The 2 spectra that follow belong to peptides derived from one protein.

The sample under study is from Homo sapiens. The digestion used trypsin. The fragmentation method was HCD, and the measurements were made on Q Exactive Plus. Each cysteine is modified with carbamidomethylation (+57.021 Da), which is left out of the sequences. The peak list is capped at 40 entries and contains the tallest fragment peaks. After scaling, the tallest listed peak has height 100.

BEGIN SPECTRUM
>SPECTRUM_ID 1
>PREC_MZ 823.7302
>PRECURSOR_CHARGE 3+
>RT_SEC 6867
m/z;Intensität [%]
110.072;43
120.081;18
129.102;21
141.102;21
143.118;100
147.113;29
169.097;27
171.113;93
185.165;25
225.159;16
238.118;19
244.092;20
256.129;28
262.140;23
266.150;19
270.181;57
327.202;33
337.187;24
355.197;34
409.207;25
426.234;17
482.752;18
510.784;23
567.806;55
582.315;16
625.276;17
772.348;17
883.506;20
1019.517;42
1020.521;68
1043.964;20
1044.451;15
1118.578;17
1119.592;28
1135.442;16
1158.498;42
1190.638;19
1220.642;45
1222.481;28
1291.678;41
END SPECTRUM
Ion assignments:
| m/z | ion |
|---|---|
| 143.118 | a2 |
| 171.113 | b2 |
| 270.181 | b3 |
| 567.806 | b10²⁺ |
| 110.072 | imm(H) |
| 1158.498 | y10-CH4SO |
| 147.113 | y1 |
| 1222.481 | y10 |
| 409.207 | y3 |
| 510.784 | b9²⁺ |
| 262.140 | y2 |
| 129.102 | y1-H2O |
| 1043.964 | y17²⁺ |
| 883.506 | b8 |
| 120.081 | imm(F) |
| 772.348 | y6 |
| 625.276 | y5 |
Top candidate: AVVLSHYIHNLSSEM[Oxidation]FSEFDK
ID confidence: 99%
Close rivals: n/a

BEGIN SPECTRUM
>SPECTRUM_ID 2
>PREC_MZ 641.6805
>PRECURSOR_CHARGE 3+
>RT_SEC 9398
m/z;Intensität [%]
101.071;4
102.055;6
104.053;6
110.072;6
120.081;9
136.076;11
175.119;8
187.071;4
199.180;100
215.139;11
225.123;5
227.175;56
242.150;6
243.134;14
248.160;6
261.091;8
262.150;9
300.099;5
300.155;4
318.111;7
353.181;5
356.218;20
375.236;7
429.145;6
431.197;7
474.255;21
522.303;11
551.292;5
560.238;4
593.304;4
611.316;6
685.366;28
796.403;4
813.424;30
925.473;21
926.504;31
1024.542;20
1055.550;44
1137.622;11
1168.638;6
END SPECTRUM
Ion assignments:
| m/z | ion |
|---|---|
| 199.180 | a2 |
| 227.175 | b2 |
| 474.255 | y4 |
| 925.473 | y8 |
| 356.218 | b3 |
| 1024.542 | y9 |
| 243.134 | internal LE |
| 1137.622 | y10 |
| 215.139 | internal LE-CO |
| 261.091 | internal ME |
| 318.111 | internal EGM |
| 431.197 | internal LEGM |
| 611.316 | y5 |
| 102.055 | imm(E) |
| 248.160 | y2 |
| 104.053 | imm(M) |
| 110.072 | imm(H) |
| 225.123 | internal LE-H2O |
| 300.099 | internal EGM-H2O |
| 187.071 | internal EG |
| 101.071 | imm(Q) |
| 300.155 | internal LEG |
| 593.304 | y5-H2O |
Top candidate: LLEGMELIVSQVHPETK
ID confidence: 99%
Close rivals: n/a

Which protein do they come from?
Prolactin (PRL, P01236).

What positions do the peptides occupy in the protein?
AVVLSHYIHNLSSEMFSEFDK (50-70), LLEGMELIVSQVHPETK (154-170).

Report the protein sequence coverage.
A total of 38 of 227 residues (17%).